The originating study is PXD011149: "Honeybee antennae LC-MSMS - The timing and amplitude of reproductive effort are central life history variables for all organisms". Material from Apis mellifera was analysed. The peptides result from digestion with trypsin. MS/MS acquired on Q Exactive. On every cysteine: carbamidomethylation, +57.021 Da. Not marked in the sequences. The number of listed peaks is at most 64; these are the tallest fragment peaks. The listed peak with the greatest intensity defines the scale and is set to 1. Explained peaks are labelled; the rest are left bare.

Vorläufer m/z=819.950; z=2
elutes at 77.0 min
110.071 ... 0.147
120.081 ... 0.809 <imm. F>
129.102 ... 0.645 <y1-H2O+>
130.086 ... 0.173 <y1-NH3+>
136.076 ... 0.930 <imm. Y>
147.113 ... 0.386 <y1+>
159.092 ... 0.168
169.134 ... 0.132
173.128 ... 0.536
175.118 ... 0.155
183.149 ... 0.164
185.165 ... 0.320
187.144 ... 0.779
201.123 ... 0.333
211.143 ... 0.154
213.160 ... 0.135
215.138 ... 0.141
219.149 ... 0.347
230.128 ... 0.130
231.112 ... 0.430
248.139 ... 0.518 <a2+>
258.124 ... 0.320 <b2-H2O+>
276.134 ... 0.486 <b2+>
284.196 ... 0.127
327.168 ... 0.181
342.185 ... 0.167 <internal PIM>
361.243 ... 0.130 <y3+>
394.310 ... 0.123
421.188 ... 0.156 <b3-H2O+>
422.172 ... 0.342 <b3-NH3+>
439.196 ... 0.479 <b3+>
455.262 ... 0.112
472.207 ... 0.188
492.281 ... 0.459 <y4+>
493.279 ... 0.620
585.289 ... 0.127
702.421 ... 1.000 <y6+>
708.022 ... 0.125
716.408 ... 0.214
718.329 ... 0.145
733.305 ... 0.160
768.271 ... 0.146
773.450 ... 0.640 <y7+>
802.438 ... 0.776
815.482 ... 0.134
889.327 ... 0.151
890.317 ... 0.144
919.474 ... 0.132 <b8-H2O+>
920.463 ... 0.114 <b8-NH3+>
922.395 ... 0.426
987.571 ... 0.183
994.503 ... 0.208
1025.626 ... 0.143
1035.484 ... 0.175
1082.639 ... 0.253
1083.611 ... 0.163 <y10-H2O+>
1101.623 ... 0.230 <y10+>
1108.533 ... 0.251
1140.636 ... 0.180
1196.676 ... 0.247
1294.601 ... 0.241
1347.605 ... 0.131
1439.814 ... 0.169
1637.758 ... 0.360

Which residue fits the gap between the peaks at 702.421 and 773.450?
The residue matching the gap of 71.029 is alanine (A), residue mass 71.037.

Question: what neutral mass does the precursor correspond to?
Result 1637.885 Da; calc: (m/z − 1.00728) × 2.

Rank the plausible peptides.
QFYVNTIAPIMLTK, probability 99%
Probably co-isolated: TVSGVNGPLVILDEVK (2+, m/z 820.47): b2+ 201.123, y7+ 815.482, y9+ 1025.626, y10+ 1082.639, y11+ 1196.676, y14+ 1439.814